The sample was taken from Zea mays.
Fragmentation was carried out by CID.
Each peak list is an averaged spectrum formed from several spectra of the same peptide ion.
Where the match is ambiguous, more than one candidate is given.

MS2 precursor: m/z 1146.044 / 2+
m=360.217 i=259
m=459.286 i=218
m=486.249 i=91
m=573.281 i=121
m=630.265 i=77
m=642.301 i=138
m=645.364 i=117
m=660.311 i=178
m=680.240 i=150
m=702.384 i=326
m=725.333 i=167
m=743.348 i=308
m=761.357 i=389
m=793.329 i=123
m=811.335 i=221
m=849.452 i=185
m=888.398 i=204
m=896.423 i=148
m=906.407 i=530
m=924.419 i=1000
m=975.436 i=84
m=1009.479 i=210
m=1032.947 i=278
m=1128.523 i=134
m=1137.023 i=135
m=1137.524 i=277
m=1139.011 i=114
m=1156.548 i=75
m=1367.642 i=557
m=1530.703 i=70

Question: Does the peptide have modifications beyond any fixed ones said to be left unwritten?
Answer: Yes, the following: deamidation on N3 and carbamidomethylation on C13.

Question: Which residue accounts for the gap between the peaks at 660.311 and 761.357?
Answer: A gap of 101.046 fits threonine (T), residue mass 101.048.

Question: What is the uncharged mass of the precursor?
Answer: 2290.073 Da, obtained as 2 × (m/z − 1.00728).

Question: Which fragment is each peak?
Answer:
mz,ion
924.419,b9
1367.642,y11
906.407,b9-H2O
761.357,b8
702.384,y6
743.348,b8-H2O
1032.947,y18 2+
1137.524,prec-NH3 2+
360.217,y3
459.286,y4
1009.479,y8
849.452,y7
660.311,b7
896.423,a9
642.301,b7-H2O
1137.023,prec-H2O 2+
573.281,b6
645.364,y5
486.249,b5
975.436,y17 2+
1156.548,y9
1530.703,y12

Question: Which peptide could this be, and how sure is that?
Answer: LIN(deam)GSSSTYPNFC(cam)FGWVNVK, probability 0.99

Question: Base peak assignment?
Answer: The peak at m/z 924.419 is the ion b9, which here means the first 9 residues (LINGSSSTY), charge 1+.